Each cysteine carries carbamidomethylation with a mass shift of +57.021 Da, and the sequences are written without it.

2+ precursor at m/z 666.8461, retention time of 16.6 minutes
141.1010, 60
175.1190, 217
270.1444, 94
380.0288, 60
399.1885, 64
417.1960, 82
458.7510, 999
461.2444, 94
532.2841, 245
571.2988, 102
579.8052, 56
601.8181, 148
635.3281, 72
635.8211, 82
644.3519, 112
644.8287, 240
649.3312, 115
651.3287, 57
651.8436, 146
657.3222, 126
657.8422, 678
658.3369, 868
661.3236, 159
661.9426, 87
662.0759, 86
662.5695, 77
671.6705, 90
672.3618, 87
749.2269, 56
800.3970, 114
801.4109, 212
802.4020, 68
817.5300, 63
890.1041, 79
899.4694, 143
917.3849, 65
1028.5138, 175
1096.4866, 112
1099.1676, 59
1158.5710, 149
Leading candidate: SSIEVREAGTQR (very strong, 99%)
Modifications: none; Precursor mass error: -1.3 ppm; Share of listed intensity explained: 69%; Observed mass: 1331.678 Da; Stretches of unproven order: I3-E4, V5-R6, G9-Q11
Fragment assignments: 175.12 = y1; 461.24 = y4; 532.28 = y5; 661.32 = y6; 458.75 = y8++; 579.81 = y10++; 417.20 = b4; 672.36 = b6; 801.41 = b7; 1158.57 = b11; 800.40 = y7-NH3; 899.47 = y8-NH3; 1028.51 = y9-NH3; 571.30 = y10-NH3++; 270.14 = b3-H2O; 399.19 = b4-H2O; 657.84 = p-H2O++; 658.34 = p-NH3++

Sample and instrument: Conditions of this sample: run type: standard. How were the ions fragmented? By HCD. Origin: chemical peptide synthesis.